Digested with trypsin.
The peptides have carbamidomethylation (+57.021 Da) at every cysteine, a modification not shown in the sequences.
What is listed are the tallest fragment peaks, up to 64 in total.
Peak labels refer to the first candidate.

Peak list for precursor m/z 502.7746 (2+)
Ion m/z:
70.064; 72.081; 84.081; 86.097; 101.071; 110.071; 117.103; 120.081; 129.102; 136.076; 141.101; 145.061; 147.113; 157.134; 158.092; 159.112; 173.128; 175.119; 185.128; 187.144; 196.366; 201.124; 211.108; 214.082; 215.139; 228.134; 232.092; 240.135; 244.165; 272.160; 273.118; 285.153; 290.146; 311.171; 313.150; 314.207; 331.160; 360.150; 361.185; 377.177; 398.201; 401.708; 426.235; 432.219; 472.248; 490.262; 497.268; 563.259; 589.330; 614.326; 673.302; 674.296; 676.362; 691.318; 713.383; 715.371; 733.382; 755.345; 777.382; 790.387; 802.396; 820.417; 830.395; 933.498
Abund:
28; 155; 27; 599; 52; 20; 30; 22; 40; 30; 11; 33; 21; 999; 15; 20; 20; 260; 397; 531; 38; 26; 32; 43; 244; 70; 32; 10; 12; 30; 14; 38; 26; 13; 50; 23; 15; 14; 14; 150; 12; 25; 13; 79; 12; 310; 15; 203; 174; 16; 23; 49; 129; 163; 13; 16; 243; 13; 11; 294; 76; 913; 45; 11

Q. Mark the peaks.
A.
| m/z | ion |
|---|---|
| 175.119 | y1+ |
| 290.146 | y2+ |
| 377.177 | y3+ |
| 490.262 | y4+ |
| 589.330 | y5+ |
| 676.362 | y6+ |
| 733.382 | y7+ |
| 820.417 | y8+ |
| 933.498 | y9+ |
| 185.128 | b2+ |
| 272.160 | b3+ |
| 158.092 | y1-NH3+ |
| 273.118 | y2-NH3+ |
| 360.150 | y3-NH3+ |
| 472.248 | y4-H2O+ |
| 715.371 | y7-H2O+ |
| 401.708 | y8-H2O++ |
| 311.171 | b4-H2O+ |
| 398.201 | b5-H2O+ |
| 497.268 | b6-H2O+ |
| 157.134 | a2+ |
| 244.165 | a3+ |
| 145.061 | int. SG |
| 173.128 | int. LS-CO |
| 201.124 | int. LS |
| 214.082 | int. SGS-H2O |
| 232.092 | int. SGS |
| 331.160 | int. SGSV |
| 72.081 | imm. V |
| 86.097 | imm. L/I |

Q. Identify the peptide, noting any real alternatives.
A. ALSGSVLSDR - confident

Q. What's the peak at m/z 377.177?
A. Peak at m/z 377.177, assigned y3+: the last 3 residues (SDR), charge 1+.

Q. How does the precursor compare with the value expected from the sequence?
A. The mass error is +4.8 ppm, as the calculated m/z is 502.7722.